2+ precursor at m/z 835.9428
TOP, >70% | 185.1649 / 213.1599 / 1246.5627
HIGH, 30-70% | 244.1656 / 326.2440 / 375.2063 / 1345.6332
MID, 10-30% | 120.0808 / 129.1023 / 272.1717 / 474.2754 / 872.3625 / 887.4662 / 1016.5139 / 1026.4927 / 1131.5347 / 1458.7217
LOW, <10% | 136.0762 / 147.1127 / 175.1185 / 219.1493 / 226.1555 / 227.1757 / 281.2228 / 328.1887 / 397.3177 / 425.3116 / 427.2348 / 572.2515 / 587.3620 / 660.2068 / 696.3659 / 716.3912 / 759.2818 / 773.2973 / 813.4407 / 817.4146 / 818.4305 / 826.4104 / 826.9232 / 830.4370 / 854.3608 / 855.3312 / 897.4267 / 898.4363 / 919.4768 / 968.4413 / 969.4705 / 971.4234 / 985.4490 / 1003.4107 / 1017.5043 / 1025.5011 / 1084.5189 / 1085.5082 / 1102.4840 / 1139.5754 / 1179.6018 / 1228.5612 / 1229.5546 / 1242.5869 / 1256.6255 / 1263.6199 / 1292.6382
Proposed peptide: VILVDDEGNEIVMPK
Confidence in the match: 0.99
Mods: none
Elemental formula: C73H123N17O25S
Calculated monoisotopic mass: 1669.8597 Da
Error: +6.8 ppm
Intensity explained: 72%
Backbone bonds with an ion: 12 of 14
Protein match: Transcription termination/antitermination protein NusA (nusA, F0RCH8)
Protein positions: 153-167
Organism: Cellulophaga lytica
Order not shown by the fragments: V1-I2, N9-E10
Fragment annotation: 129.1023 y1-H2O, 147.1127 y1, 185.1649 a2, 213.1599 b2, 226.1555 y2-H2O, 227.1757 int. IL, 244.1656 y2, 326.2440 b3, 328.1887 int. LVD, 375.2063 y3, 397.3177 a4, 425.3116 b4, 474.2754 y4, 587.3620 y5, 830.4370 y7, 887.4662 y8, 1016.5139 y9, 1084.5189 b10, 1131.5347 y10, 1228.5612 y11-H2O, 1229.5546 y11-H2O iso1, 1246.5627 y11, 1345.6332 y12, 1458.7217 y13

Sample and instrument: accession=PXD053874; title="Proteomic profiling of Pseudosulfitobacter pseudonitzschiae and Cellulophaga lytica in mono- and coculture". Species in the dataset: Cellulophaga lytica and Pseudosulfitobacter pseudonitzschiae. Sample conditions: material: cells from agar colonies; medium: RMAR agar (1.2% agar). The enzyme used for digestion was trypsin. Spectra from Orbitrap Exploris 480, fragmentation method HCD.